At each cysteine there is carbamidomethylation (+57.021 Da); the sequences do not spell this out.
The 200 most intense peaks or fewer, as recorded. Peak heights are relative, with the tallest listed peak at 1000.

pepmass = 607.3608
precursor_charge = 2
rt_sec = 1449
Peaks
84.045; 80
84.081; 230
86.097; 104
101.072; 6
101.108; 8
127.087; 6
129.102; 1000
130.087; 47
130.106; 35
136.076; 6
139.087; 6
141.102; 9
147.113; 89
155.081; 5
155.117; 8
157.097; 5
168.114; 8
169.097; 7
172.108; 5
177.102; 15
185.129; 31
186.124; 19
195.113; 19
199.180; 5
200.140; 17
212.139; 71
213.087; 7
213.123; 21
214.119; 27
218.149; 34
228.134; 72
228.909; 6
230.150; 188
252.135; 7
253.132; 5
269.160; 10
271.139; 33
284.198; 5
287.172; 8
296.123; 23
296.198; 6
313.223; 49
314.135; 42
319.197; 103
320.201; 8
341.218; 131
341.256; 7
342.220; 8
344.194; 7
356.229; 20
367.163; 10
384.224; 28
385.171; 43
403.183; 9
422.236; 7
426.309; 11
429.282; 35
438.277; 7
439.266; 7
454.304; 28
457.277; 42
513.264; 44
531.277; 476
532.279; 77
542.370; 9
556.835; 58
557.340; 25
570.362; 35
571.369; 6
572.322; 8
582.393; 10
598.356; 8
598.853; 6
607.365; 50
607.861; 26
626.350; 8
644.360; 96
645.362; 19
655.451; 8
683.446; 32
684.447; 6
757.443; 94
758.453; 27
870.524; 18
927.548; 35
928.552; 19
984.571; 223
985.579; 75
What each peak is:
m/z 147.113: y1 +K
m/z 218.149: y2 +A
m/z 319.197: y3 +T
m/z 531.277: y5 +PD
m/z 644.360: y6 +I
m/z 757.443: y7 +I
m/z 870.524: y8 +I
m/z 927.548: y9 +G
m/z 984.571: y10 +G
m/z 556.835: y11^2 +K
m/z 230.150: b2 +TK
m/z 287.172: b3 +G
m/z 344.194: b4 +G
m/z 457.277: b5 +I
m/z 570.362: b6 +I
m/z 683.446: b7 +I
m/z 129.102: y1-18
m/z 130.087: y1-17
m/z 200.140: y2-18
m/z 513.264: y5-18
m/z 626.350: y6-18
m/z 212.139: b2-18
m/z 213.123: b2-17
m/z 269.160: b3-18
m/z 439.266: b5-18
m/z 429.282: a5
m/z 655.451: a7
m/z 598.356: precursor-18^2
m/z 186.124: internal KG
m/z 213.087: internal PD
m/z 228.134: internal GGI
m/z 284.198: internal GII
m/z 296.123: internal PDT-18
m/z 314.135: internal PDT
m/z 341.218: internal GGII
m/z 356.229: internal KGGI
m/z 385.171: internal PDTA
m/z 84.081: immonium K-17
m/z 86.097: immonium L/I
m/z 101.108: immonium K
m/z 130.106: y1-18 M+1
m/z 320.201: y3 M+1
m/z 342.220: internal GGII M+1
m/z 532.279: y5 M+1
m/z 557.340: y11^2 M+1
m/z 571.369: b6 M+1
m/z 598.853: precursor-18^2 M+1
m/z 645.362: y6 M+1
m/z 684.447: b7 M+1
m/z 758.453: y7 M+1
m/z 928.552: y9 M+1
m/z 985.579: y10 M+1
Best candidate: TKGGIIIPDTAK (confidence 0.99)
Theoretical neutral mass: 1212.7078 Da; Error: -0.6 ppm; Share of listed intensity explained: 87%; Bonds covered: 10 of 11; Residues whose order the peaks leave open: P8-D9

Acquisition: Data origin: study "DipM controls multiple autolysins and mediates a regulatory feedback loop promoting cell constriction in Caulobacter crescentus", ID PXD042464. Sampled organism(s): Caulobacter vibrioides. The sample: strain: NA1000 derivative; material: cells; extract: anti-FLAG co-immunoprecipitation after formaldehyde crosslinking. Digestion of the proteins employed trypsin. Spectra were recorded on Q Exactive Plus using HCD fragmentation.